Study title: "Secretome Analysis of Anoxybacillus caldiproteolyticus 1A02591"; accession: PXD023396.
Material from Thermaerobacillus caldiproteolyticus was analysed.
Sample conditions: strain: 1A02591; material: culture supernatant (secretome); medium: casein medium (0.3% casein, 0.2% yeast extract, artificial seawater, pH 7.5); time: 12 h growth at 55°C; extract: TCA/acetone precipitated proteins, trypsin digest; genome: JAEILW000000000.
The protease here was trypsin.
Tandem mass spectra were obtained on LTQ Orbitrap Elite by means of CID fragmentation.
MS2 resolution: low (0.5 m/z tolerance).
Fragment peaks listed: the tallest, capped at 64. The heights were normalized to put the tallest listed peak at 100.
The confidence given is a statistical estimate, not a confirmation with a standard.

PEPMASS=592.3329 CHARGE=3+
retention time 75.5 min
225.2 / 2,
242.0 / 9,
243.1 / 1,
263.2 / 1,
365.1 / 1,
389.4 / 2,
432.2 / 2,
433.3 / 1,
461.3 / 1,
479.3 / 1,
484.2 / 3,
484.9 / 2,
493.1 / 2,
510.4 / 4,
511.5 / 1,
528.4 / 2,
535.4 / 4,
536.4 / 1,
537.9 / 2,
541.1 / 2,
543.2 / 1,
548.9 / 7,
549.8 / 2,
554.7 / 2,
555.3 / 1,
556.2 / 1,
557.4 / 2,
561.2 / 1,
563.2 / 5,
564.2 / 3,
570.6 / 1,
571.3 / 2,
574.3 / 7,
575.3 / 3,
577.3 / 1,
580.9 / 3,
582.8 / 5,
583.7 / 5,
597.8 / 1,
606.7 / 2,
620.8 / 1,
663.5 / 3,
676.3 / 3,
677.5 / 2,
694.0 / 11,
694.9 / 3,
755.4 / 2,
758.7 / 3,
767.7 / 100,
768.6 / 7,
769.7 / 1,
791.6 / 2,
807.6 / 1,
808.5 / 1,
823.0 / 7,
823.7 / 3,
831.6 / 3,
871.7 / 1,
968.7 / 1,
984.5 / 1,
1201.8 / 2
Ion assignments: 535.4 = y5 | 663.5 = y6 | 694.0 = y13²⁺ | 767.7 = y14²⁺ | 831.6 = y15²⁺ | 242.0 = b2 | 574.3 = b5 | 225.2 = b2-NH3 | 536.4 = y5+i | 575.3 = b5+i
Top candidate: IQFGKPIAEQQGIAFK
Est. probability: 99%
Mods: none
Error: -0.5 ppm
Share of listed intensity explained: 55%
Bonds covered: 6 of 15
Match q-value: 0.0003
Organism: Thermaerobacillus caldiproteolyticus
Stretches of unproven order: G4-K5, P6-Q10, G12-K16